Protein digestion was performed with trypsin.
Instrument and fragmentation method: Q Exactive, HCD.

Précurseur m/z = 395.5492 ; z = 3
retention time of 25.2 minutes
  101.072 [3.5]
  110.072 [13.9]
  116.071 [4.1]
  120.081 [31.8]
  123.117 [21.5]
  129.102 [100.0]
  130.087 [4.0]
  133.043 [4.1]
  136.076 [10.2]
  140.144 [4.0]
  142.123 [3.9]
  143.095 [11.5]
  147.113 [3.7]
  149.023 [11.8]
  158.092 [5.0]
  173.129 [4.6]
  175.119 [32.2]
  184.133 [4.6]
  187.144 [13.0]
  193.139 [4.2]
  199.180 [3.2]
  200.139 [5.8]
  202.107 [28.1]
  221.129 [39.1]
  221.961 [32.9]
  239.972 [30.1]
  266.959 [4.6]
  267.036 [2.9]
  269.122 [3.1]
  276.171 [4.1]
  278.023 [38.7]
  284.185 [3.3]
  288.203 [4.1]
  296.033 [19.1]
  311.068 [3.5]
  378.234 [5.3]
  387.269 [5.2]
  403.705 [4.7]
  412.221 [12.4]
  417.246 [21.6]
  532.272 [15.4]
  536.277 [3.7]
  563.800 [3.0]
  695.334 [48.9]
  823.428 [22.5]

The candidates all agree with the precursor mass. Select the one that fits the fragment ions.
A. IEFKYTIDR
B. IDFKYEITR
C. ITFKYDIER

Option C.

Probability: 99%
Ions assigned: 175.119 is y1+, 417.246 is y3+, 532.272 is y4+, 695.334 is y5+, 823.428 is y6+, 412.221 is y6++, 536.277 is y8++, 158.092 is y1-NH3+, 403.705 is y6-NH3++, 187.144 is a2+, 120.081 is imm F, 136.076 is imm Y